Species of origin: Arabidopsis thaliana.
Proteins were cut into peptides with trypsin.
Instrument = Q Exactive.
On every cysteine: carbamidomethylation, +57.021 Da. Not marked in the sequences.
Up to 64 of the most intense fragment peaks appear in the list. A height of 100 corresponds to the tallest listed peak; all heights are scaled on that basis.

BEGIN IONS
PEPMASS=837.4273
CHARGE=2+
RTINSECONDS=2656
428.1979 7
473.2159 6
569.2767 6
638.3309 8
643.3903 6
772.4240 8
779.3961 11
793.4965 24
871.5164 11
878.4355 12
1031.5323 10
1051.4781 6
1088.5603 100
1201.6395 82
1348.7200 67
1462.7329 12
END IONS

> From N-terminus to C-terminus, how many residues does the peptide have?
It has 15 residues.

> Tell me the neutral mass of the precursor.
By the relation M = (m/z − 1.00728) × 2, M is 1672.840 Da.

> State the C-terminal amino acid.
R, arginine.

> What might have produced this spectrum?
NPNFLGCVENALGIR (99%)

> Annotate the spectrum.
643.39: y6, 772.42: y7, 871.52: y8, 1031.53: y9, 1088.56: y10, 1201.64: y11, 1348.72: y12, 1462.73: y13, 473.22: b4, 569.28: b5-NH3

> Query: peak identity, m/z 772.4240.
Ion: y7. m/z: 772.4240. Corresponds to the last 7 residues (ENALGIR), charge 1+.

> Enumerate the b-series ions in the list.
b4.

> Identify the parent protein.
Formate dehydrogenase, chloroplastic/mitochondrial (FDH1, Q9S7E4), residues 52 to 66; number of other genes with the same peptide: 1.

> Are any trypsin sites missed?
None present.